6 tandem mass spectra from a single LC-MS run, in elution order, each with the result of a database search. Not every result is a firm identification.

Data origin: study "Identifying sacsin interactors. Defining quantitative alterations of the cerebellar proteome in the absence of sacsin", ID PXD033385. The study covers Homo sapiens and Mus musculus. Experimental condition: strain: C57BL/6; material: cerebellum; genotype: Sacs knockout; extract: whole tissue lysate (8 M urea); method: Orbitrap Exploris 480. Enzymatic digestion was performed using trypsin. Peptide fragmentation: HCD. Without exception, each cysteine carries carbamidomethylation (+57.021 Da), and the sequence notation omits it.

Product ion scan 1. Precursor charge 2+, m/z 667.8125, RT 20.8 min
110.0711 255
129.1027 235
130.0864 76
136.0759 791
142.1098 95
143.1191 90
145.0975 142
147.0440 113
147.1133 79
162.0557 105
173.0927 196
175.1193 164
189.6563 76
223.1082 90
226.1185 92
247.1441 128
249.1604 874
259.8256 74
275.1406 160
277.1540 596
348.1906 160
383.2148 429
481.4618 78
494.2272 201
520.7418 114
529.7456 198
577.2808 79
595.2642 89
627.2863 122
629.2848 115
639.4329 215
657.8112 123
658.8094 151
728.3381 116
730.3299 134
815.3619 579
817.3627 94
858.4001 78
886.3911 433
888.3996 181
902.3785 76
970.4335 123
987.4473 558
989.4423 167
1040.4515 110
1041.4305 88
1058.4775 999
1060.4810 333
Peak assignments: 175.1193 = y1 +R, 383.2148 = y3 +HA, 815.3619 = y7, 886.3911 = y8 +A, 987.4473 = y9 +T, 494.2272 = y9++, 1058.4775 = y10 +A, 529.7456 = y10++, 277.1540 = b2 +YL, 348.1906 = b3 +A, 1040.4515 = y10-H2O, 1041.4305 = y10-NH3, 520.7418 = y10-H2O++, 577.2808 = y11-H2O++, 249.1604 = a2, 658.8094 = precursor-H2O++, 145.0975 = AT-CO internal, 173.0927 = AT internal, 110.0711 = imm. H, 136.0759 = imm. Y
Sequence: YLATAST(-h2o)M(ox)DHAR [45%]; or YLATAS(-h2o)TM(ox)DHAR [20%]; or YLATASTM(ox)D(-h2o)HAR [20%]

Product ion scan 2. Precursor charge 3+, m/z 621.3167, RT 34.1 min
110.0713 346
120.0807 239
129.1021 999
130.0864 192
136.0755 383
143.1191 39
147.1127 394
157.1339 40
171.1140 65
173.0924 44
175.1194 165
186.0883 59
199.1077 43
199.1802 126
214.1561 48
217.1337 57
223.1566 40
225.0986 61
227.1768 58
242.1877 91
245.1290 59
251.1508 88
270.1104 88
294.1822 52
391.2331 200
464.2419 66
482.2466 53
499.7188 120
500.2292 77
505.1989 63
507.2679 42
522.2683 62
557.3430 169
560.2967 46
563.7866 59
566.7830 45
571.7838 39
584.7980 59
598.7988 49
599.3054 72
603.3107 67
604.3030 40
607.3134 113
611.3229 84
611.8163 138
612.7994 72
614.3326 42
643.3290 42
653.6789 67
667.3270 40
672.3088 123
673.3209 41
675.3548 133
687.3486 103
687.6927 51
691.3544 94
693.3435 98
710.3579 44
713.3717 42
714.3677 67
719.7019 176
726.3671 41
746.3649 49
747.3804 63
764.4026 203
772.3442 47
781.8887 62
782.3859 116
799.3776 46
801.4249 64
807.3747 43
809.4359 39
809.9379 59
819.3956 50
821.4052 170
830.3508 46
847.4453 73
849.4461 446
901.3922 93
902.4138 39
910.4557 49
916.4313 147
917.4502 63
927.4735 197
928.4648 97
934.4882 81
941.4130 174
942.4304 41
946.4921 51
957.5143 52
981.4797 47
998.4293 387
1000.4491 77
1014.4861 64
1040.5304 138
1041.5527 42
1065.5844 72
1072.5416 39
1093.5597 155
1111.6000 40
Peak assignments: 147.1127 = y1 +K, 764.4026 = y6, 927.4735 = y7 +Y, 464.2419 = y7++, 713.3717 = y12++, 781.8887 = y13++ +H, 186.0883 = b3 +GGA, 507.2679 = b6 +LHA, 693.3435 = b8 +DA, 821.4052 = b9 +Q, 934.4882 = b10 +L, 584.7980 = b12++ +YA, 129.1021 = y1-H2O, 130.0864 = y1-NH3, 675.3548 = y5-H2O, 747.3804 = y6-NH3, 910.4557 = y7-NH3, 611.3229 = y10-H2O++, 611.8163 = y10-NH3++, 245.1290 = b6-H2O++, 917.4502 = b10-NH3, 110.0713 = imm. H, 120.0807 = imm. F, 136.0755 = imm. Y, 782.3859 = y13++ isotope
Sequence: GGALHADAQLYADRFQK picked at isotope +1 [99%]
Source protein: Calcium-dependent secretion activator 2 (Cadps2, Q8BYR5); Protein positions: 612-628

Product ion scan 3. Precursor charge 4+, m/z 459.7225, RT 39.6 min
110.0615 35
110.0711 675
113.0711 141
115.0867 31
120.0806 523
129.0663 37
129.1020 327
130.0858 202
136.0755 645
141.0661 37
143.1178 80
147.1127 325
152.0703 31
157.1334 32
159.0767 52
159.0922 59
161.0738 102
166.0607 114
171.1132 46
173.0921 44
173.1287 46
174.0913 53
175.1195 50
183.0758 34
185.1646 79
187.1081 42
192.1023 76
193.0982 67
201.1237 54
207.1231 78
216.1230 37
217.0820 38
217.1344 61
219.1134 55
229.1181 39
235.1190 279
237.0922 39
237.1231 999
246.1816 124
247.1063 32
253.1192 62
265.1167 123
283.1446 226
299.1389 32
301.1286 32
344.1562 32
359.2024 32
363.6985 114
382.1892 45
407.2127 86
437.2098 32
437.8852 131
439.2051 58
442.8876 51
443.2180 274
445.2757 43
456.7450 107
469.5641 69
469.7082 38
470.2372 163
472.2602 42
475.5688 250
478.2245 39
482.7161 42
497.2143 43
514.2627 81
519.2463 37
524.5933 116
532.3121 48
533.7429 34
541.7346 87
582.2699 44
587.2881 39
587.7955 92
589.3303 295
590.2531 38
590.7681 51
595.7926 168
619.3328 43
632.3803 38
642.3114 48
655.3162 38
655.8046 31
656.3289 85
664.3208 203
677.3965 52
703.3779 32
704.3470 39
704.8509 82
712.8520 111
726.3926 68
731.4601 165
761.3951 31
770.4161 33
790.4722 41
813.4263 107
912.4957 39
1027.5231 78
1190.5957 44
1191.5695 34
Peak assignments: 147.1127 = y1 +K, 246.1816 = y2 +V, 445.2757 = y4 +AQ, 532.3121 = y5 +S, 589.3303 = y6 +G, 726.3926 = y7 +H, 363.6985 = y7++, 813.4263 = y8 +S, 407.2127 = y8++, 912.4957 = y9 +V, 456.7450 = y9++, 1027.5231 = y10 +D, 514.2627 = y10++, 587.7955 = y11++ +F, 664.3208 = y12++ +H(ox), 443.2180 = y12+++, 712.8520 = y13++ +P, 475.5688 = y13+++, 524.5933 = y14+++ +F, 265.1167 = b2 +TY, 129.1020 = y1-H2O, 130.0858 = y1-NH3, 655.3162 = y12-H2O++, 655.8046 = y12-NH3++, 704.3470 = y13-NH3++, 247.1063 = b2-H2O, 237.1231 = a2, 141.0661 = SA-H2O internal, 159.0767 = SA internal, 187.1081 = VS internal, 301.1286 = H(ox)F internal, 344.1562 = GSAQ internal, 110.0711 = imm. H, 120.0806 = imm. F, 136.0755 = imm. Y
Sequence: TYFPH(ox)FDVSHGSAQVK [45%]; or TYFP(ox)HFDVSHGSAQVK [25%]

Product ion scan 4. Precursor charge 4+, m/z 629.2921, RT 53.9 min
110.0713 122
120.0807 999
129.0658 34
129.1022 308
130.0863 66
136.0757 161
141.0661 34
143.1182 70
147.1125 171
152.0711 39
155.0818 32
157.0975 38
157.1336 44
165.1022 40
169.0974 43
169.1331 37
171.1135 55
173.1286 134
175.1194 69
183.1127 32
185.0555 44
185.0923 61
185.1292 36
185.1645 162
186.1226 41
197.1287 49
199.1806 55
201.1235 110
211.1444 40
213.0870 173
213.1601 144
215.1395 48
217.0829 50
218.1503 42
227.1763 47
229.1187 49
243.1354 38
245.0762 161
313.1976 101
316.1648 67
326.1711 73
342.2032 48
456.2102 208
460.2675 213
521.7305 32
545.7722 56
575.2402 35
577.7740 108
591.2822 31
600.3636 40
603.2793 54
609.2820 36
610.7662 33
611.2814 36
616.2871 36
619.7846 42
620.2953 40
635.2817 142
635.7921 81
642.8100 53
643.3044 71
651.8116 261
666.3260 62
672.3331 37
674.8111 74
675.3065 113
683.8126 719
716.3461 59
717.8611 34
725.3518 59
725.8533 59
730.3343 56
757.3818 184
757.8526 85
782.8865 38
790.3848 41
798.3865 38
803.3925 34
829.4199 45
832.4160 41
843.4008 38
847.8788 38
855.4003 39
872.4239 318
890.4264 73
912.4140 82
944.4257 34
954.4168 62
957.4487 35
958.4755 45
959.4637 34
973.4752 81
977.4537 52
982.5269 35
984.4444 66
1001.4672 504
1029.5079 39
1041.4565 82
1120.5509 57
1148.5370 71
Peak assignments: 147.1125 = y1 +K, 218.1503 = y2 +A, 616.2871 = y5 +NHM(ox), 730.3343 = y6 +N, 954.4168 = y8 +SH, 1041.4565 = y9 +S, 577.7740 = y10++ +L, 635.2817 = y11++ +D, 683.8126 = y12++ +P, 456.2102 = y12+++, 157.0975 = b1 +(carb)-L, 313.1976 = b2 +R, 460.2675 = b3 +F, 872.4239 = b7, 1001.4672 = b8 +E, 1148.5370 = b9 +F, 130.0863 = y1-NH3, 201.1235 = y2-NH3, 803.3925 = y7-CH4SO, 890.4264 = y8-CH4SO, 977.4537 = y9-CH4SO, 545.7722 = y10-CH4SO++, 651.8116 = y12-CH4SO++, 674.8111 = y12-H2O++, 675.3065 = y12-NH3++, 855.4003 = b7-NH3, 984.4444 = b8-NH3, 129.1022 = a1, 973.4752 = a8, 169.0974 = PA internal, 185.0923 = PD-CO internal, 213.0870 = PD internal, 217.0829 = ED-CO internal, 229.1187 = DL internal, 245.0762 = ED internal, 316.1648 = FPA internal, 326.1711 = PDL internal, 110.0713 = imm. H, 120.0807 = imm. F
Sequence: (carb)-LRFPAEDEFPDLSSHNNHM(ox)AK [70%]; or (carb)-LRFPAEDEFPDLSSHNNH(ox)MAK [15%]
Source protein: Creatine kinase B-type (Ckb, Q04447); Protein positions: 12-32

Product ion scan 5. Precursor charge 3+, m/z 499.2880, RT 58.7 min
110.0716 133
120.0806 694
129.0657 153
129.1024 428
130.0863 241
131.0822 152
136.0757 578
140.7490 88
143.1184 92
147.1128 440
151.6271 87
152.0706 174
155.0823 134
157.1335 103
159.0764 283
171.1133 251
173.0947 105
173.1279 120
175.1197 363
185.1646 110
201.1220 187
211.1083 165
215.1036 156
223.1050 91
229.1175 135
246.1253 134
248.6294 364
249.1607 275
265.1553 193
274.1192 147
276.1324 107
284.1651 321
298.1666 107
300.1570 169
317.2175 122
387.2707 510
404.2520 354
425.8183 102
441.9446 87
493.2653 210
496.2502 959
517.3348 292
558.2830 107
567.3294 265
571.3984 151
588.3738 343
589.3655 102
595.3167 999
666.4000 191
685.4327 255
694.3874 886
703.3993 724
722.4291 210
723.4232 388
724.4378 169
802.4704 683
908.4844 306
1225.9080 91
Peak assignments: 147.1128 = y1 +K, 317.2175 = y3 +GL, 404.2520 = y4 +S, 517.3348 = y5 +L, 588.3738 = y6 +A, 703.3993 = y7 +D, 802.4704 = y8 +V, 211.1083 = b2 +(pyro)-EV, 496.2502 = b4 +ER, 248.6294 = b4++, 595.3167 = b5 +V, 298.1666 = b5++, 694.3874 = b6 +V, 908.4844 = b8 +VD, 129.1024 = y1-H2O, 130.0863 = y1-NH3, 567.3294 = a5, 143.1184 = GL-CO internal, 171.1133 = GL internal, 173.1279 = LS-CO internal, 201.1220 = LS internal, 215.1036 = VD internal, 229.1175 = VE internal, 300.1570 = DAL internal
Sequence: (pyro)-EVERVVVDALSGLK [65%]

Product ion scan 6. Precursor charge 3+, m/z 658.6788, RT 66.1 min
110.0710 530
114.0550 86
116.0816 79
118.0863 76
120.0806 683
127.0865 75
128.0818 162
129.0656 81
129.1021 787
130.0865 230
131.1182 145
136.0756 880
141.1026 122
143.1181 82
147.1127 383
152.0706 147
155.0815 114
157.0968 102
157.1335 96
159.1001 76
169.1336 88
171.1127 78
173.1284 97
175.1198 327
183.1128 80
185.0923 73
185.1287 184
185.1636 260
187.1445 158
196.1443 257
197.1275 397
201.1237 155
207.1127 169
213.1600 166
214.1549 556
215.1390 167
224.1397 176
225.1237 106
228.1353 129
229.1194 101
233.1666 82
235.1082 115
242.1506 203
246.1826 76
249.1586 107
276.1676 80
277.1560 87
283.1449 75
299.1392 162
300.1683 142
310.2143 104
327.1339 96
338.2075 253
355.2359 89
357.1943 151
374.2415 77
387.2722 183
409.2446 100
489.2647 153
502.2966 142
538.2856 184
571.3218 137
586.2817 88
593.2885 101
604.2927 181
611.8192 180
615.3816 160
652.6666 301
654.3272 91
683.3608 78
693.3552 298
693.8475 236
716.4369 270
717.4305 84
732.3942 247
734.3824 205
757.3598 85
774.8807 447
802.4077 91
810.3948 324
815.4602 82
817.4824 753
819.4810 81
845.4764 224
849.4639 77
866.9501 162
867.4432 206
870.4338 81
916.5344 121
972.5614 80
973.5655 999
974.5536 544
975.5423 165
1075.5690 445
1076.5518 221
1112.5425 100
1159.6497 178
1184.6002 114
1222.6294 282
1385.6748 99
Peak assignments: 147.1127 = y1 +K, 246.1826 = y2 +V, 374.2415 = y3 +Q, 489.2647 = y4 +D, 604.2927 = y5 +D, 732.3942 = y6 +K, 845.4764 = y7 +L, 1075.5690 = y9 +TE, 538.2856 = y9++, 1222.6294 = y10 +F, 611.8192 = y10++, 1385.6748 = y11 +Y, 693.3552 = y11++, 774.8807 = y12++ +Y, 810.3948 = y13++ +A, 866.9501 = y14++ +L, 242.1506 = b2 +QL, 355.2359 = b3 +L, 129.1021 = y1-H2O, 130.0865 = y1-NH3, 586.2817 = y5-H2O, 224.1397 = b2-H2O, 225.1237 = b2-NH3, 338.2075 = b3-NH3, 409.2446 = b4-NH3, 571.3218 = b5-H2O, 734.3824 = b6-H2O, 1112.5425 = b9-NH3, 214.1549 = a2, 652.6666 = precursor-H2O+++, 120.0806 = imm. F, 136.0756 = imm. Y
Sequence: QLLAYYFTELKDDQVK [99%]
Termini: one end was not made by the enzyme